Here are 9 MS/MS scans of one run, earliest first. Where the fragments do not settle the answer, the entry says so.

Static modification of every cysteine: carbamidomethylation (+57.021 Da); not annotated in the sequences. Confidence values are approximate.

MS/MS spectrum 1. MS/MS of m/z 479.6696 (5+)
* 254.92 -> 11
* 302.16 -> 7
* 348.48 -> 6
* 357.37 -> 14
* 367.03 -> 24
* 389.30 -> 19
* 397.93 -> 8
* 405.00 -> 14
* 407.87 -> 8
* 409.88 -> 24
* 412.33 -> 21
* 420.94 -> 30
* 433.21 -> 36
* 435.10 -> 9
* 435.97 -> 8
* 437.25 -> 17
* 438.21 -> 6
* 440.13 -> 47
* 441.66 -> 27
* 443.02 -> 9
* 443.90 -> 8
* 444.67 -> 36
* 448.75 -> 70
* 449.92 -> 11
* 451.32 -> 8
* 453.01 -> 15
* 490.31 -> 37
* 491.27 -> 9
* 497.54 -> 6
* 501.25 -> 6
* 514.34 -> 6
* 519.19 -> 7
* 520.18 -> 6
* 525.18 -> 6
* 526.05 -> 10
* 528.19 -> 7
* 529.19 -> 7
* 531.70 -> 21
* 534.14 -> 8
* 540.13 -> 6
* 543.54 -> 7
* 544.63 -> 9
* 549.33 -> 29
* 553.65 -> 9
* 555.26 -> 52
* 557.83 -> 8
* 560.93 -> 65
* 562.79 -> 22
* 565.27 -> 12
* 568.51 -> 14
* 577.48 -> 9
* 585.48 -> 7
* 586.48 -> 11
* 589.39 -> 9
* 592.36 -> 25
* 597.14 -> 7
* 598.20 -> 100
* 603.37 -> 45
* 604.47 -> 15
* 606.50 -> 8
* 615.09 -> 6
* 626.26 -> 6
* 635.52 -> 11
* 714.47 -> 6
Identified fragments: 389.30 y3 +KLE; 490.31 y4 +T; 603.37 y5 +L; 615.09 y11 2+; 555.26 b15 3+; 491.27 y4 iso1; 604.47 y5 iso1
Top hit: DSQKKVGFFKPKSNAQLTKLE with an M+1 precursor [probable, 85%]

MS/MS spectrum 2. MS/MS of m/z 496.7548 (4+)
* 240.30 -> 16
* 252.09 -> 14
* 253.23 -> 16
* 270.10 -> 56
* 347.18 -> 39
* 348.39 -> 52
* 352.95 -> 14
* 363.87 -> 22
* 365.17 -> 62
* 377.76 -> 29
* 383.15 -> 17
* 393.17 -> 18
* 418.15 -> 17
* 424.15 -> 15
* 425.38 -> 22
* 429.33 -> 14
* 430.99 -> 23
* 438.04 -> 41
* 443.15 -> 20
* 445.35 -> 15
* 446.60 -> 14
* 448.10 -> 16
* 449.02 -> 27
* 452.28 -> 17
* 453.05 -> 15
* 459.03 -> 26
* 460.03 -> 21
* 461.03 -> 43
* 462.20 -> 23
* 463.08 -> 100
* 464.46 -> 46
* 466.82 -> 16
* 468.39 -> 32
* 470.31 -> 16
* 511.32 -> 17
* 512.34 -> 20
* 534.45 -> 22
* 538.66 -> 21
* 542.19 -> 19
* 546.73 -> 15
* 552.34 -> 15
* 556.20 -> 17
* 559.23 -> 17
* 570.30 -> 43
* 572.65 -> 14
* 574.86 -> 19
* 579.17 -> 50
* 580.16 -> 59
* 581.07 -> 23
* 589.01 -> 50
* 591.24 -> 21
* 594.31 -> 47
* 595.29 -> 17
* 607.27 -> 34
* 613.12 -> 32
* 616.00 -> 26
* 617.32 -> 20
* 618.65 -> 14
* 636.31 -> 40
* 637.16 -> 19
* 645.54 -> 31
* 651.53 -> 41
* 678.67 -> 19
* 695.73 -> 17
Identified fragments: 594.31 y5; 534.45 y10 2+; 616.00 y11 2+ +Y; 617.32 b5; 589.01 b10 2+; 645.54 b11 2+ +L; 464.46 b12 3+ +T; 595.29 y5 iso1
Top hit: DRITMHYTGTLTN(deam)GKKF [probable, 90%]
Precursor error: +0.9 ppm

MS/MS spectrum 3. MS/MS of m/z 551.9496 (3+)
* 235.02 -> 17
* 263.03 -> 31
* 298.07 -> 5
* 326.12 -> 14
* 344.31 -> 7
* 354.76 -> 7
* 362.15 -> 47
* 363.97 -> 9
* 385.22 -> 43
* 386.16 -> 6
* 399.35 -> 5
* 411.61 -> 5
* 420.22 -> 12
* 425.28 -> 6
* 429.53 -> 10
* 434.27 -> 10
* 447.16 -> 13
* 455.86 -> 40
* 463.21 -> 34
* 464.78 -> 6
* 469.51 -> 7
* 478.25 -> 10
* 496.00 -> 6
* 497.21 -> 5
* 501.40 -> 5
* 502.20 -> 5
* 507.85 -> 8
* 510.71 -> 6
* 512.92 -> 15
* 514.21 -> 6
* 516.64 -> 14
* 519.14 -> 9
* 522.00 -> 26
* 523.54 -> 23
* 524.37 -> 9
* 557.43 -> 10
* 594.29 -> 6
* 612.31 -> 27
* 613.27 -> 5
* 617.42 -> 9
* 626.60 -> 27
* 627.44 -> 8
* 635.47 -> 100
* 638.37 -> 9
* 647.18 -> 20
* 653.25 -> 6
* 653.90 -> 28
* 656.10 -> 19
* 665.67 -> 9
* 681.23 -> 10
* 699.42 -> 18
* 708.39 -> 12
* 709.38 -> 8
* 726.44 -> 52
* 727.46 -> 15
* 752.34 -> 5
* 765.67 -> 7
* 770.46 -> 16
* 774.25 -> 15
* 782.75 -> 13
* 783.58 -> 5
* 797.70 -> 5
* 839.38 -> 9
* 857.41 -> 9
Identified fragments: 385.22 y4; 612.31 y6 +AR; 726.44 y7 +N; 363.97 y7 2+; 399.35 y8 2+ +A; 478.25 y10 2+ +AS; 656.10 y14 2+; 344.31 b2 +(ac)-DW; 699.42 b6; 770.46 b7 +A; 857.41 b8 +S; 429.53 b8 2+; 464.78 b9 2+ +A; 522.00 b10 2+ +N; 557.43 b11 2+ +A; 635.47 b12 2+ +R; 594.29 y6-H2O; 708.39 y7-H2O; 326.12 b2-H2O; 752.34 b7-H2O; 420.22 b8-H2O 2+; 455.86 b9-H2O 2+; 512.92 b10-H2O 2+; 386.16 y4 iso1; 613.27 y6 iso1; 727.46 y7 iso1
Top hit: (ac)-DWGKAVASANARPPTA [likely, 70%]

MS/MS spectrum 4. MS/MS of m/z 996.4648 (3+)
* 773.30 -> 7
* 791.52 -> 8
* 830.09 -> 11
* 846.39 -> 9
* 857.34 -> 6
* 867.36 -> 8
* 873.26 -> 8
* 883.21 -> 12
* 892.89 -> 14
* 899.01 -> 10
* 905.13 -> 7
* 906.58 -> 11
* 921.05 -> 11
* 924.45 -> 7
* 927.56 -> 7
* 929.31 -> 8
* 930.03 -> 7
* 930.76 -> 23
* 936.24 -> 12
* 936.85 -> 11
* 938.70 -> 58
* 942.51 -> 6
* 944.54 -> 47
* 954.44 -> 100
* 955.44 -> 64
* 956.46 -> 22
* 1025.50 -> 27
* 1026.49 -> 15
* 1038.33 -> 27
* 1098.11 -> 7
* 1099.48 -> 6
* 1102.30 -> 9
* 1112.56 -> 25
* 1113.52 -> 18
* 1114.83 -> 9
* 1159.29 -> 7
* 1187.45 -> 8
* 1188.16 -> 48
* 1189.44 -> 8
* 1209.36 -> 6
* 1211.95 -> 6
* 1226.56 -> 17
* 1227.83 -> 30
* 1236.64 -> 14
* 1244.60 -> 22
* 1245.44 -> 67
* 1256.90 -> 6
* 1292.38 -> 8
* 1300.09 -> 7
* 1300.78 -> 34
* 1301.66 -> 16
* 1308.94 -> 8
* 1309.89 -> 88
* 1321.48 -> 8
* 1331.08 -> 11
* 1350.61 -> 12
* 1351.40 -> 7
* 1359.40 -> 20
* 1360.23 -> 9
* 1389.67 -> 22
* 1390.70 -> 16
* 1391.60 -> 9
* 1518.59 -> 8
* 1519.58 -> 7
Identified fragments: 857.34 y6; 954.44 y7 +P; 1025.50 y8 +A; 1112.56 y9 +S; 1226.56 y10 +N; 1389.67 y11 +Y; 1518.59 y12 +E; 1102.30 y18 2+; 1159.29 y19 2+ +N; 1187.45 y20 2+ +G; 1244.60 y21 2+ +N; 944.54 y24 3+ +NVE; 938.70 b16 2+; 1300.09 y22-H2O 2+; 955.44 y7 iso1; 1026.49 y8 iso1; 1390.70 y11 iso1; 1519.58 y12 iso1
Top hit: (ac)-DNVENGNEAKRSLEYNSAPNYRELY [likely, 70%]

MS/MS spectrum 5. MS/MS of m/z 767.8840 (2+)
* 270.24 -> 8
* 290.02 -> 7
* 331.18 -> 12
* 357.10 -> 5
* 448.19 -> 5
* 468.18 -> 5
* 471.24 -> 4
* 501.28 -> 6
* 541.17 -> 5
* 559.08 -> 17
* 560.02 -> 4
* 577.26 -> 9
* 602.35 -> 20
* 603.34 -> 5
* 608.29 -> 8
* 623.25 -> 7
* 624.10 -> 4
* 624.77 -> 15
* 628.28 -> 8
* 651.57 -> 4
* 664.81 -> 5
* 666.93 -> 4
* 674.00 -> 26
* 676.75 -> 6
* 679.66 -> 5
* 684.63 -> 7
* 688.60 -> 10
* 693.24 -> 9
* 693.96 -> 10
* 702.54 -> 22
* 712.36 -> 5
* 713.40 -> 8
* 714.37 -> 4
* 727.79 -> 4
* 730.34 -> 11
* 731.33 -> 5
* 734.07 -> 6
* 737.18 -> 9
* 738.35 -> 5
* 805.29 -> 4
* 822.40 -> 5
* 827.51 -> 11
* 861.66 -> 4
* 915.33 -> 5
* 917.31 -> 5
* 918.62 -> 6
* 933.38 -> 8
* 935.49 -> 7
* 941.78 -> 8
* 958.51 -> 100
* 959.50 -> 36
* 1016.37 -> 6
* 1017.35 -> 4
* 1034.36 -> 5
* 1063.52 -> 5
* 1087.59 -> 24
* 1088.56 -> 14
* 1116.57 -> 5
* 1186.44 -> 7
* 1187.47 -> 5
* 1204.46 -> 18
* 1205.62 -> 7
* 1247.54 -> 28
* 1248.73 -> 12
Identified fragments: 331.18 y3 +KAI; 501.28 y5 +GL; 602.35 y6 +T; 730.34 y7 +Q; 958.51 y9 +PM; 1087.59 y10 +E; 1247.54 y11 +C; 624.77 y11 2+; 674.00 y12 2+ +V; 448.19 b4; 577.26 b5 +E; 805.29 b7 +PM; 933.38 b8 +Q; 1034.36 b9 +T; 1204.46 b11 +GL; 702.54 b13 2+ +KA; 712.36 y7-H2O; 713.40 y7-NH3; 270.24 b3-H2O; 559.08 b5-H2O; 915.33 b8-H2O; 1016.37 b9-H2O; 1186.44 b11-H2O; 560.02 b5-H2O iso1; 603.34 y6 iso1; 714.37 y7-NH3 iso1; 731.33 y7 iso1; 959.50 y9 iso1; 1088.56 y10 iso1; 1205.62 b11 iso1; 1248.73 y11 iso1
Top hit: TSVCEPMQTGLKAI [confident, 99%]
Precursor error: +0.2 ppm

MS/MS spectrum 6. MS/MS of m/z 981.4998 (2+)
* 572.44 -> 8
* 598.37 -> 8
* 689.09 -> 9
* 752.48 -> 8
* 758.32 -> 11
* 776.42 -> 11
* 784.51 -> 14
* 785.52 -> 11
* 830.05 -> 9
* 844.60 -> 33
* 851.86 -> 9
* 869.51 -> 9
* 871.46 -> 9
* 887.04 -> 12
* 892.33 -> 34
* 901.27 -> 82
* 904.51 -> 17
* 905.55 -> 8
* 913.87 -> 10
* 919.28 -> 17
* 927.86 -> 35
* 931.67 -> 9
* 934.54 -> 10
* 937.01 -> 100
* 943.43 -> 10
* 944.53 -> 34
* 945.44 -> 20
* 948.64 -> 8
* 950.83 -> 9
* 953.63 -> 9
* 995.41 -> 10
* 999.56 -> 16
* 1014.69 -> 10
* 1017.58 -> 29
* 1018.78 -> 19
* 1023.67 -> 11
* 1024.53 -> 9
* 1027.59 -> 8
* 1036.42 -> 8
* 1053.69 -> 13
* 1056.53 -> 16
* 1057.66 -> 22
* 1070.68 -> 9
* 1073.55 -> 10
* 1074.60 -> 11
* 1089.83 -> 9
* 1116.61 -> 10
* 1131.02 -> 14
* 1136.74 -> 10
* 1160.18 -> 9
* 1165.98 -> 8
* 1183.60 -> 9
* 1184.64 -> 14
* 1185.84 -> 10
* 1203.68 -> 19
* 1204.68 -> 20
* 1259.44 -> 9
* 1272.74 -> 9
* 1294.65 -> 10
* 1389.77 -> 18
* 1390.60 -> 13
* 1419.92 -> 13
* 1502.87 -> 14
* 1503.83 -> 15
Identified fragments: 572.44 y6; 944.53 y10; 1057.66 y11 +L; 1272.74 y13 +SK; 1419.92 y14 +M(ox); 776.42 b7; 904.51 b8 +K; 1017.58 b9 +L; 1074.60 b10 +G; 1203.68 b11 +E; 1389.77 b13 +GE; 1502.87 b14 +L; 844.60 b16 2+ +GQ; 901.27 b17 2+ +L; 869.51 y9-H2O; 999.56 b9-H2O; 905.55 b8 iso1; 945.44 y10 iso1; 1018.78 b9 iso1; 1390.60 b13 iso1; 1503.83 b14 iso1
Top hit: DVDVIM(ox)SKLGEGELGQLAA with an M+1 precursor [confident, 99%]

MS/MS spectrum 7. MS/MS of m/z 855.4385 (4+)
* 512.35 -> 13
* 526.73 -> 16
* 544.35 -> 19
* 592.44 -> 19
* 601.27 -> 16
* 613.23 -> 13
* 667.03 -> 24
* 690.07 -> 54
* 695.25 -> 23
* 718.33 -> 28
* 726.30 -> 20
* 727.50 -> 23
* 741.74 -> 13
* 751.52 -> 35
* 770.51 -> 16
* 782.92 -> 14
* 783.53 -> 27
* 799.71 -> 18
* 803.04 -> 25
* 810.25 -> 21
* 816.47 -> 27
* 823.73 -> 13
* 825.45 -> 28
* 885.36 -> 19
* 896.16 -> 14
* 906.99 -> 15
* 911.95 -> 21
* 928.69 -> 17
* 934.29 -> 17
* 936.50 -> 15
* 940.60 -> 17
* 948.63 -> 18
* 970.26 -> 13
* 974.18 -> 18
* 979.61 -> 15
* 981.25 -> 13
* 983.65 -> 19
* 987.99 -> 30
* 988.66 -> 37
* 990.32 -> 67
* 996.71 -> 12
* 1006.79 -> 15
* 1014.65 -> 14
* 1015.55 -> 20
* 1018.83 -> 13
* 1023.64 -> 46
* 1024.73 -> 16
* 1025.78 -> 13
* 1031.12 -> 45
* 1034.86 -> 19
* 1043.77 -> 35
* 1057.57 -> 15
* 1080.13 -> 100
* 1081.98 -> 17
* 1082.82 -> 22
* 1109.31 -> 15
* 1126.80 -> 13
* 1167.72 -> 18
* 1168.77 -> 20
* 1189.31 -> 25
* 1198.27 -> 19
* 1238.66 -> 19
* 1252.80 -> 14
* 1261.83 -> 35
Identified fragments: 613.23 y4; 726.30 y5 +L; 1023.64 y8 +PSI; 1167.72 y10 +GS; 1238.66 y11 +A; 1043.77 y19 2+; 1109.31 y20 2+ +M; 1261.83 y23 2+ +SSM; 783.53 b6; 983.65 b8 +IS; 667.03 b11 2+ +SMM; 816.47 b14 2+ +GIE; 970.26 b17 2+ +GLH; 690.07 b18 3+ +Q; 1198.27 b22 2+; 987.99 b27 3+; 1024.73 y8 iso1
Top hit: DFLRNHISSMMGIEGLHQIAGSPSILRQFY with an M+1 precursor [confident, 98%]

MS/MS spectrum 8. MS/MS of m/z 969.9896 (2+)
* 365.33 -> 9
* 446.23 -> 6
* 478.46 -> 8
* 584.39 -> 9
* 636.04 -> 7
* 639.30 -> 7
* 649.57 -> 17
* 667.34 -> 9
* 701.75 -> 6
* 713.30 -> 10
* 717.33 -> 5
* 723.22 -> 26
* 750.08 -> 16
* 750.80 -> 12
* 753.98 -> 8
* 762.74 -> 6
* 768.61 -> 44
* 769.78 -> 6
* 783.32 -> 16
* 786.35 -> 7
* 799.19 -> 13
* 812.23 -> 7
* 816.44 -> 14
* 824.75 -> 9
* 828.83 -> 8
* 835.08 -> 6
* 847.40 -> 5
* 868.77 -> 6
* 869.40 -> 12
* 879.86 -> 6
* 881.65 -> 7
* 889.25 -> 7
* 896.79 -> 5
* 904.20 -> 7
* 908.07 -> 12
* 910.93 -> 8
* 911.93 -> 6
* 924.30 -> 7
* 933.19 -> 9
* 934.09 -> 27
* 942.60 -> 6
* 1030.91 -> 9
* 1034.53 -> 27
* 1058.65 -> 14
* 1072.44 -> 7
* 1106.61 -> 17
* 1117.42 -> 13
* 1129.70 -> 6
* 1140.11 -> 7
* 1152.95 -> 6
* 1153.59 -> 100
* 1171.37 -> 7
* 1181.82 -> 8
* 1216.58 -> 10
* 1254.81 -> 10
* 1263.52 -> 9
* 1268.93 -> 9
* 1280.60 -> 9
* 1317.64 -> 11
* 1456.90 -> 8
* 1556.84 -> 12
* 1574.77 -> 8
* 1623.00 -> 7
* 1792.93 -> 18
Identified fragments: 365.33 y3 +FAQ; 723.22 y7; 1153.59 y11; 1254.81 y12 +T; 584.39 b5; 786.35 b7 +TT; 1216.58 b11; 1317.64 b12 +T; 1574.77 b15 +GSI; 1792.93 b17 +FA; 667.34 b6-H2O; 1556.84 b15-H2O
Top hit: (+26)-DLIDTTTPYGLTGSIFAQ [probable, 85%]
Precursor error: +1.2 ppm

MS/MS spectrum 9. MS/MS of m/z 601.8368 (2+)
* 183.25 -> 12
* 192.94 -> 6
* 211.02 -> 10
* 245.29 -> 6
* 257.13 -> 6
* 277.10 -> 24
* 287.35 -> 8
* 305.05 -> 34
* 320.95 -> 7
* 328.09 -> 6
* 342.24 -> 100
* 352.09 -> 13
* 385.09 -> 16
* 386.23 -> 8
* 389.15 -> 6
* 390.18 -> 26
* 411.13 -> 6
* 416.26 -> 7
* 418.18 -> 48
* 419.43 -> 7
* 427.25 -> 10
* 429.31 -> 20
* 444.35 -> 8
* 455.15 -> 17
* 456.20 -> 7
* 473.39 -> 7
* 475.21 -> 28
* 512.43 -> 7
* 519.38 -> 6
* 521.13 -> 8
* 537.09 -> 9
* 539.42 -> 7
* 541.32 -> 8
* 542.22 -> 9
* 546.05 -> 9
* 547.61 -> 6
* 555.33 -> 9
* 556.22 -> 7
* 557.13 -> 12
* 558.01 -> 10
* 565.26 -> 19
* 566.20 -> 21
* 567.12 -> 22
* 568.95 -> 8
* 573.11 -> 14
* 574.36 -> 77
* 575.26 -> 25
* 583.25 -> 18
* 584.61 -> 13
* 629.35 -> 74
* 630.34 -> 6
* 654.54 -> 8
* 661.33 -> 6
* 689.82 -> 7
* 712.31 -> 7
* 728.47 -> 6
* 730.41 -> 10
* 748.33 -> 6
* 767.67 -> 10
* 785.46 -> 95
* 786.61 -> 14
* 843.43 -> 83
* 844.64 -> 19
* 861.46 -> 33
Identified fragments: 245.29 y2 +LL; 342.24 y3 +P; 542.22 y5 +SI; 629.35 y6 +S; 728.47 y7 +V; 785.46 y8 +G; 305.05 b2 +(ac)-DF; 418.18 b3 +I; 475.21 b4 +G; 574.36 b5 +V; 661.33 b6 +S; 748.33 b7 +S; 861.46 b8 +I; 730.41 b7-H2O; 843.43 b8-H2O; 277.10 a2; 390.18 a3; 575.26 b5 iso1; 630.34 y6 iso1; 786.61 y8 iso1
Top hit: (ac)-DFIGVSSIPLL [probable, 85%]
Precursor error: -0.3 ppm

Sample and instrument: The sample under study is from Schizosaccharomyces pombe OY26. The sample: strain: oy26; material: whole cell lysate; extract: in-gel digest with AspN. Digestion enzyme: Asp-N. Tandem mass spectra were obtained on LTQ Orbitrap Elite by means of CID fragmentation. Fragment tolerance: 0.5 m/z.